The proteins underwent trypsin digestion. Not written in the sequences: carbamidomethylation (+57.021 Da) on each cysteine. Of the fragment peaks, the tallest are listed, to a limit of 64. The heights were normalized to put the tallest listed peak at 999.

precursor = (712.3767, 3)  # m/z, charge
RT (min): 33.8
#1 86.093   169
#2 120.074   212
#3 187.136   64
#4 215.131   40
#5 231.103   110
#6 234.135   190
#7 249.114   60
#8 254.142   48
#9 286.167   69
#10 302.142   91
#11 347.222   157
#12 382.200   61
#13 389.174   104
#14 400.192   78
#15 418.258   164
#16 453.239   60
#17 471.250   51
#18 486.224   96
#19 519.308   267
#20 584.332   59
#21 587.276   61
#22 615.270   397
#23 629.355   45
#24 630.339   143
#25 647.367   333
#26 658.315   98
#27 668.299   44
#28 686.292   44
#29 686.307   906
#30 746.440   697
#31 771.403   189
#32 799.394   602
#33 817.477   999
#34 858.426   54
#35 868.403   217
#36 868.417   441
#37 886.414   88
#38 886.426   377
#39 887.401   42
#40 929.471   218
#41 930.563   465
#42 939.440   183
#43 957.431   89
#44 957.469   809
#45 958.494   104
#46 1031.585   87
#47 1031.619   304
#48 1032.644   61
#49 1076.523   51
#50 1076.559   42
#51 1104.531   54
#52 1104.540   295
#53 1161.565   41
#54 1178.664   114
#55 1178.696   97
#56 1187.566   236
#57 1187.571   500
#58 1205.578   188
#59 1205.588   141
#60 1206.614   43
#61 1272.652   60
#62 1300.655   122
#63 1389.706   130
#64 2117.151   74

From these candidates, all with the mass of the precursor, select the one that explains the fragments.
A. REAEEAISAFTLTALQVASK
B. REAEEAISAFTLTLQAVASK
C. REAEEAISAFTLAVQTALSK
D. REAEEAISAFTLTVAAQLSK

Answer: C
b and y ions with a match: 12 for A, 12 for B, 17 for C and 12 for D.

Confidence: high
Ion assignments: y4 = 418.258 | b4 = 486.224 | y5 = 519.308 | a5 = 587.276 | b5 = 615.270 | y6-H2O = 629.355 | y6-NH3 = 630.339 | y6 = 647.367 | a6 = 658.315 | b6-H2O = 668.299 | b6 = 686.307 | y7 = 746.440 | a7 = 771.403 | b7 = 799.394 | y8 = 817.477 | a8 = 858.426 | b8-H2O = 868.417 | b8 = 886.426 | a9 = 929.471 | y9 = 930.563 | b9-H2O = 939.440 | b9 = 957.469 | y10 = 1031.619 | b10 = 1104.531 | y11 = 1178.664 | b11-H2O = 1187.571 | b11 = 1205.578 | b12-H2O = 1300.655 | b13 = 1389.706